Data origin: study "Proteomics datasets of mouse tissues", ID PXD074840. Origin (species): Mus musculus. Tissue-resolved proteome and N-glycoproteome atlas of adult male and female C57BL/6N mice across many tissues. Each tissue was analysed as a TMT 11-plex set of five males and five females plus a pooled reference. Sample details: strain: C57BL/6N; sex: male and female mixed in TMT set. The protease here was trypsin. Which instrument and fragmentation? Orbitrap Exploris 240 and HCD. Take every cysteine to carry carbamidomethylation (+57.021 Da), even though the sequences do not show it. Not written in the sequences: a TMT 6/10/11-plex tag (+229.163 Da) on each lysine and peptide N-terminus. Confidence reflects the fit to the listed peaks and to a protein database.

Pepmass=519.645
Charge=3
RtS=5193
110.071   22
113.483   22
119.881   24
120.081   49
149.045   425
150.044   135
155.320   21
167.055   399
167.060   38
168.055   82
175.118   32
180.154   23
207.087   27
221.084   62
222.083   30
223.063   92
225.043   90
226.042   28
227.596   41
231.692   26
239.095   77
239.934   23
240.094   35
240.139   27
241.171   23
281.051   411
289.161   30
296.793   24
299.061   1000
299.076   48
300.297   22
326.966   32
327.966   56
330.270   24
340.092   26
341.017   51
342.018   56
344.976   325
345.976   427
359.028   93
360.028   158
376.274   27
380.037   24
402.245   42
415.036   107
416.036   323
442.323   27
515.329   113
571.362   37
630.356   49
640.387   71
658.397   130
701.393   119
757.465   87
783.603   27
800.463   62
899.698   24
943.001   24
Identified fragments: [(175.118, "y1"), (289.161, "y2"), (402.245, "y3"), (442.323, "b2"), (515.329, "y4"), (571.362, "b3"), (630.356, "y5"), (640.387, "b4-H2O"), (658.397, "b4"), (701.393, "y6"), (757.465, "b5"), (800.463, "y7")]
Putative IDs:
* VLESVVADLLNR, probability 0.90
Formula: C66[13C]4H122N17[15N]O21; Bonds covered: 10 of 11; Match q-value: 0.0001